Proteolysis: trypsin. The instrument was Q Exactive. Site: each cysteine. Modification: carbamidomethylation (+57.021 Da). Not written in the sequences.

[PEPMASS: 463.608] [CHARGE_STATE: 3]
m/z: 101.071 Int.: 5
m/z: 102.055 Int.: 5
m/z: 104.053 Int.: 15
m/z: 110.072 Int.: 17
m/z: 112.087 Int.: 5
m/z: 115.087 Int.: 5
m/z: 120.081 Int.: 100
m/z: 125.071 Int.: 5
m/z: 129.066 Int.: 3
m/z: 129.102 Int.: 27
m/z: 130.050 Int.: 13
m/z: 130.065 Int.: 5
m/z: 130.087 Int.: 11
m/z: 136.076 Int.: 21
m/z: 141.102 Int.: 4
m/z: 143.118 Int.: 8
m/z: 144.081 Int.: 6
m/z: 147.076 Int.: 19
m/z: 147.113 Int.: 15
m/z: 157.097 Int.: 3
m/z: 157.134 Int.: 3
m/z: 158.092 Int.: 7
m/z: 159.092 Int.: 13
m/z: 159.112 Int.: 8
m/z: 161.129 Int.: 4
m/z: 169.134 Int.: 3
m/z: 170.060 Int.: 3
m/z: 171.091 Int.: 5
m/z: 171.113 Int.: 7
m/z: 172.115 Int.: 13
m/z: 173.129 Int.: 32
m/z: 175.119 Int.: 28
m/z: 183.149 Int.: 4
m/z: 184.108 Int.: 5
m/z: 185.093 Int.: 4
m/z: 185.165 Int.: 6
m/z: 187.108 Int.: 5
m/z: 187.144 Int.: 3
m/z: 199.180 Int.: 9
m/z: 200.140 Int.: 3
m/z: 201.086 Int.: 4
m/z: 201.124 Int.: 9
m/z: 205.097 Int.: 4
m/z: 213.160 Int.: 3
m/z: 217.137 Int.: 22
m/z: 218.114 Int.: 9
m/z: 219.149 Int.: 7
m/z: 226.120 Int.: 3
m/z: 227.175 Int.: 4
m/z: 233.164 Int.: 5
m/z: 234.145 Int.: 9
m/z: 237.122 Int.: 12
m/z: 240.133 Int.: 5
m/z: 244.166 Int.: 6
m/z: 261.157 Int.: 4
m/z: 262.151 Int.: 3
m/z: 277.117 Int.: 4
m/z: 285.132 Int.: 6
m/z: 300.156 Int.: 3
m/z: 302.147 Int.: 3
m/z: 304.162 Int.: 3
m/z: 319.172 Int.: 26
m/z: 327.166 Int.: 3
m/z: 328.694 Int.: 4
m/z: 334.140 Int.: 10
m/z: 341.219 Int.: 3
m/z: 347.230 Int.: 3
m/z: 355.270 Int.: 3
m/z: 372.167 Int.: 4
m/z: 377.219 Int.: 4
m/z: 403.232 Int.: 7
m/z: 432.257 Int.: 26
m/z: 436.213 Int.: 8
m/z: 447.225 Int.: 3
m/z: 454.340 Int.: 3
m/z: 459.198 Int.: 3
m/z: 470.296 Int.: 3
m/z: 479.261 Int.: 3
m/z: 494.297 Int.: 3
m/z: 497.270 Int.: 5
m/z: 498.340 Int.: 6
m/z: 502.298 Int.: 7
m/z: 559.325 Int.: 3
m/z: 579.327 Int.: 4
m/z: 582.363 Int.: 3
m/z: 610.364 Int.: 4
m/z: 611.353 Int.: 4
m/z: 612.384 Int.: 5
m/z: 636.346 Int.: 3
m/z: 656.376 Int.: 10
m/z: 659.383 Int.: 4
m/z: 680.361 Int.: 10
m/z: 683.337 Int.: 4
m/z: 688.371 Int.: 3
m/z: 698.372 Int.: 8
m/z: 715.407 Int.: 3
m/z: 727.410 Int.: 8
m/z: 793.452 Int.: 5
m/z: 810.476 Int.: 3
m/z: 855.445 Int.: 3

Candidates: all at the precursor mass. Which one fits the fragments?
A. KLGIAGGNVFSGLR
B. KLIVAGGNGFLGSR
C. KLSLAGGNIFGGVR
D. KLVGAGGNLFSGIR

B.

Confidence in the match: highly likely
Fragment matches:
112.087: R-NH3 immonium
120.081: F immonium
158.092: y1-NH3
169.134: b3-H2O^2
175.119: y1
262.151: y2
302.147: y3-NH3
319.172: y3
341.219: IVAG internal
355.270: b3
432.257: y4
454.340: b4
579.327: y5
636.346: y6
793.452: b9-NH3
810.476: b9